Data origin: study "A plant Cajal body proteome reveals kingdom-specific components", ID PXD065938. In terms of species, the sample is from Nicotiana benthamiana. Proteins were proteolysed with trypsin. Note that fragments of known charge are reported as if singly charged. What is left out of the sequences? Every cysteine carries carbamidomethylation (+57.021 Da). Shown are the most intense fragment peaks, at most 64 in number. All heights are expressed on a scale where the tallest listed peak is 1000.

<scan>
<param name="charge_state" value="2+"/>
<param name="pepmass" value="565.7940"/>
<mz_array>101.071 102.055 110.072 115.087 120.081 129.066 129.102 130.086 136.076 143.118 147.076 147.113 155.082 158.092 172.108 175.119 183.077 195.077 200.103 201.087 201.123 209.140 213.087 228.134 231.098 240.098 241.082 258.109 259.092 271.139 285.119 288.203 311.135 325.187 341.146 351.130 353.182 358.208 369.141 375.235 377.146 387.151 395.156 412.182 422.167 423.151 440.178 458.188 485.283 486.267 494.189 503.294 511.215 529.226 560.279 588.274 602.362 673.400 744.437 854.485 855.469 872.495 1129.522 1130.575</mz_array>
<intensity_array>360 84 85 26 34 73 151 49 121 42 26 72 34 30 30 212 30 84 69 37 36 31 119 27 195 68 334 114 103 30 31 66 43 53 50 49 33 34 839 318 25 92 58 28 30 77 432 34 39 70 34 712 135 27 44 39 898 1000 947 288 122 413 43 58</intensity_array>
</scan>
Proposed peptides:
1) EEQAAVQSLR (prob. 99%)
Modifications: none; Formula: C46H79N15O18; Intensity explained: 83%; Backbone bonds with an ion: 8 of 9; Order taken from the database: none
Fragment assignments: 101.071 [immonium Q], 102.055 [a1], 158.092 [y1-NH3], 172.108 [int QA-CO], 175.119 [y1], 200.103 [int QA], 201.123 [int SL], 228.134 [int VQ], 231.098 [a2], 240.098 [int EQ-H2O], 241.082 [b2-H2O], 258.109 [int EQ], 259.092 [b2], 271.139 [int QAA], 288.203 [y2], 358.208 [y3-NH3], 369.141 [b3-H2O], 375.235 [y3], 387.151 [b3], 440.178 [b4-H2O], 458.188 [b4], 485.283 [y4-H2O], 486.267 [y4-NH3], 503.294 [y4], 511.215 [b5-H2O], 529.226 [b5], 602.362 [y5], 673.400 [y6], 744.437 [y7], 854.485 [y8-H2O], 855.469 [y8-NH3], 872.495 [y8], 1130.575 [precursor]